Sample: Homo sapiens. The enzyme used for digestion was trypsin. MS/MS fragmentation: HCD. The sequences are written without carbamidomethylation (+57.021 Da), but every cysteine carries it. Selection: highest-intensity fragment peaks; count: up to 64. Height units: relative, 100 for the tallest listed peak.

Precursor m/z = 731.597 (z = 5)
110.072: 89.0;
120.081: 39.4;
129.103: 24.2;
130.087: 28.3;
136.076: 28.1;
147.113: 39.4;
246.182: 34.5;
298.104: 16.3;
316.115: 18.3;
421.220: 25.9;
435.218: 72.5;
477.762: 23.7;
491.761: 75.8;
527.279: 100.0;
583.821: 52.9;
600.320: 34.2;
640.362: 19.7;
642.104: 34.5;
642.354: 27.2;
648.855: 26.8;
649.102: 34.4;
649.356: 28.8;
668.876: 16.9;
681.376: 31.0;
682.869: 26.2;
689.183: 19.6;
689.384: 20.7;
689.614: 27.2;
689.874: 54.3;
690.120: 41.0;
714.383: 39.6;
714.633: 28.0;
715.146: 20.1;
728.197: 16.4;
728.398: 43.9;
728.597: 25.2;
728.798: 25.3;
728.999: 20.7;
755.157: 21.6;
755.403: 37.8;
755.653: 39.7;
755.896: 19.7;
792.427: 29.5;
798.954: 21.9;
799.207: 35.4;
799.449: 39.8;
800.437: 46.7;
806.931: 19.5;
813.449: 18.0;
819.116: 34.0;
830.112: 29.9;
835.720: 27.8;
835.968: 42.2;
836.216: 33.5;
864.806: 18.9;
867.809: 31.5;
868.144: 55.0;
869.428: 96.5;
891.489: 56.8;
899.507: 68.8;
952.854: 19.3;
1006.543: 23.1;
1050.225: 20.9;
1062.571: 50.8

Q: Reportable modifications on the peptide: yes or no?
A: Yes, report acetylation on the N-terminus.

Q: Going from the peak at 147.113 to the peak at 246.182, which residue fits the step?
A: Gap of 99.069 observed, consistent with residue mass 99.068 for valine (V).

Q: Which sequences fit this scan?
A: (ac)-GDTFIRHIALLGFEKRFVPSQHYVYMFLVK
Conf.: near certain, 99%

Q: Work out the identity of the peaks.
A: b9(2+) = 527.279, b7 = 869.428, imm H = 110.072, b8(2+) = 491.761, b7(2+) = 435.218, y7 = 899.507, y22(3+) = 891.489, y21(3+)+i = 868.144, b10(2+) = 583.821, y8 = 1062.571, y6 = 800.437, parent-NH3(5+)+i = 728.398, imm F = 120.081, y1 = 147.113, y2 = 246.182, y9(2+) = 600.320, b21(3+) = 819.116, y21(3+) = 867.809, y16(3+) = 681.376, y20(3+) = 830.112, y19(3+) = 792.427, y1-NH3 = 130.087, imm Y = 136.076, parent-NH3(5+)+3i = 728.798, parent-NH3(5+)+2i = 728.597, y1-H2O = 129.103, b25(3+) = 1006.543, b11(2+) = 640.362, b14(2+) = 806.931, b22(3+) = 864.806, b3 = 316.115, b12(2+) = 668.876, parent-NH3(5+) = 728.197, b3-H2O = 298.104

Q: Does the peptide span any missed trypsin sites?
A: 3, on the C-terminal side of R6, K15 and R16.

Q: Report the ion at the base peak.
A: m/z 527.279: b9(2+), the first 9 residues (GDTFIRHIA), charge 2+.